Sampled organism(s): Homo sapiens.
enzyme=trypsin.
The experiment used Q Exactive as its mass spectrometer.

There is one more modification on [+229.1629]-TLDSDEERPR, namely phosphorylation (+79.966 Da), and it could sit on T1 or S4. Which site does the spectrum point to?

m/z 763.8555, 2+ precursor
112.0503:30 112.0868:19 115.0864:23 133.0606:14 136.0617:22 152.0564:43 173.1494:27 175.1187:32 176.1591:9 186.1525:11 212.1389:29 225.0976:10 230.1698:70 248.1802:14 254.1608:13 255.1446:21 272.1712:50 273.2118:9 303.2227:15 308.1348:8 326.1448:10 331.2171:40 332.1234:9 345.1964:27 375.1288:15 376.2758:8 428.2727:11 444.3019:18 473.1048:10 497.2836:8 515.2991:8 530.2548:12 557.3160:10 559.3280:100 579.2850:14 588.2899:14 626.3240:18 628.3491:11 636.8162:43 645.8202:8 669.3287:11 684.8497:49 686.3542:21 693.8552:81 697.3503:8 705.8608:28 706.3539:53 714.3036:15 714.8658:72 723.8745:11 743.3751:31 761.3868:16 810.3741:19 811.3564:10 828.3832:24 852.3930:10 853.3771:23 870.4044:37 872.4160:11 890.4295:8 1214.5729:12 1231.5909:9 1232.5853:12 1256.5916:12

A modification at S4 accounts for b1 at 331.2171, b2 at 444.3019 and b3 at 559.3280, whereas one at T1 does not. Modified at S4: [+229.1629]-TLDS[+79.9663]DEERPR.

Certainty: very strong
What each peak is: [(112.0868, "R-NH3 immonium"), (175.1187, "y1"), (230.1698, "intact tag"), (254.1608, "y2-H2O"), (255.1446, "y2-NH3"), (272.1712, "y2"), (303.2227, "a1"), (331.2171, "b1"), (428.2727, "y3"), (444.3019, "b2"), (557.3160, "y4"), (559.3280, "b3"), (579.2850, "b8-H3PO4^2+"), (628.3491, "b4-H3PO4"), (669.3287, "y5-NH3"), (686.3542, "y5"), (714.8658, "precursor-H3PO4^2+"), (743.3751, "b5-H3PO4"), (870.4044, "y7-H3PO4"), (872.4160, "b6-H3PO4")]